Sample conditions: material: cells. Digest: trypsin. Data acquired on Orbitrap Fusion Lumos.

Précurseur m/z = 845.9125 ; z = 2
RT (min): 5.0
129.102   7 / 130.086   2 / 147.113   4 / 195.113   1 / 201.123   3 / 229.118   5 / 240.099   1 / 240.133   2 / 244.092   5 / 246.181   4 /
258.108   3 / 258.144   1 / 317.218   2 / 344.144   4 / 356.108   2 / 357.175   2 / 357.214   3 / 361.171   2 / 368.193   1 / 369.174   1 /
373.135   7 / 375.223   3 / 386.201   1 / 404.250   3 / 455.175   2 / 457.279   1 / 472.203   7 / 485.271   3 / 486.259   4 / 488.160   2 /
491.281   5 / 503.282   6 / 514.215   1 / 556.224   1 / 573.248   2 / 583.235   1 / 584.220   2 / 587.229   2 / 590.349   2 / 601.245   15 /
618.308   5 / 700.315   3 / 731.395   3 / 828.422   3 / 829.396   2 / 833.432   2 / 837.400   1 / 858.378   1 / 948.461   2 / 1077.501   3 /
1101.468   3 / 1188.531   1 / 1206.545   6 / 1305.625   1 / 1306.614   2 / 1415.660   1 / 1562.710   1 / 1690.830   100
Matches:
- KEQVEEDNEVSSGLK, probability 0.99
Chemical formula: C69H115N19O30 | Matched intensity: 22% | Bond coverage: 12 of 14 | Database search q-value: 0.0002 | Stretches of unproven order: N8-E9, G13-L14
Peak identities:
- 129.102: y1-H2O
- 130.086: y1-NH3
- 147.113: y1
- 240.133: b2-H2O
- 258.144: b2
- 317.218: y3
- 368.193: b3-H2O
- 369.174: b3-NH3
- 386.201: b3
- 404.250: y4
- 457.279: a4
- 485.271: b4
- 491.281: y5
- 590.349: y6
- 833.432: y8
- 837.400: precursor-NH3^2
- 858.378: b7
- 948.461: y9
- 1077.501: y10
- 1101.468: b9
- 1188.531: y11-H2O
- 1206.545: y11
- 1305.625: y12
- 1415.660: y13-H2O
- 1562.710: y14